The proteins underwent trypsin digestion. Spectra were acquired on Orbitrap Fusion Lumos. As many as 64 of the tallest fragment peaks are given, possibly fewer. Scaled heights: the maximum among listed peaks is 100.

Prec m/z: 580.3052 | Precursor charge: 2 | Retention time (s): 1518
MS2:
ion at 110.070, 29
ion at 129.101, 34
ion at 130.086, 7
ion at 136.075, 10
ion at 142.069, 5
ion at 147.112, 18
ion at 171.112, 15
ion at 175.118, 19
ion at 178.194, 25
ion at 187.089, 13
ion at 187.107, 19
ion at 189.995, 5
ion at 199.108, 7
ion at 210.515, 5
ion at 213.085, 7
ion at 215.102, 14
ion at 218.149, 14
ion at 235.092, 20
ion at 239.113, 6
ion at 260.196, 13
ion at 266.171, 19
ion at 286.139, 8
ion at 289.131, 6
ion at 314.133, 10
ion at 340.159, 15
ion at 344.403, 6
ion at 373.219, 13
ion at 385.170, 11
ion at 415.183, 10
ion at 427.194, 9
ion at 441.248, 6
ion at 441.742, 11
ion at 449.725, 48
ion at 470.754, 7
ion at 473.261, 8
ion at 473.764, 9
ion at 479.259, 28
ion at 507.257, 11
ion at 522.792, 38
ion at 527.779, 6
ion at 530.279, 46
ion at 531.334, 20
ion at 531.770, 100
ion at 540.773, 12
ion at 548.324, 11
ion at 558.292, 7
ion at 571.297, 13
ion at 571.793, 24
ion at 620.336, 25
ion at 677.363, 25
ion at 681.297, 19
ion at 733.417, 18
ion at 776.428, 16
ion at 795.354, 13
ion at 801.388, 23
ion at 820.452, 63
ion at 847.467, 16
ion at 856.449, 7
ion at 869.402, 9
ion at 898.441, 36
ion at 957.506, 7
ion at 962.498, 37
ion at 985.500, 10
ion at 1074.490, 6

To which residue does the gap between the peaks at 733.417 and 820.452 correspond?
Difference 87.035, in line with serine (S) (residue mass 87.032).

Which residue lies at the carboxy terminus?
It is arginine (R).

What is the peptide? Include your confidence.
* TTHSLLSSGTR	confident

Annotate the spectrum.
110.070 [imm(H)], 175.118 [y1+], 340.159 [b3+], 427.194 [b4+], 470.754 [y9-NH3++], 479.259 [y9++], 507.257 [y5+], 571.297 [parent-H2O++], 571.793 [parent-NH3++], 620.336 [y6+], 733.417 [y7+], 820.452 [y8+], 957.506 [y9+], 985.500 [b10+]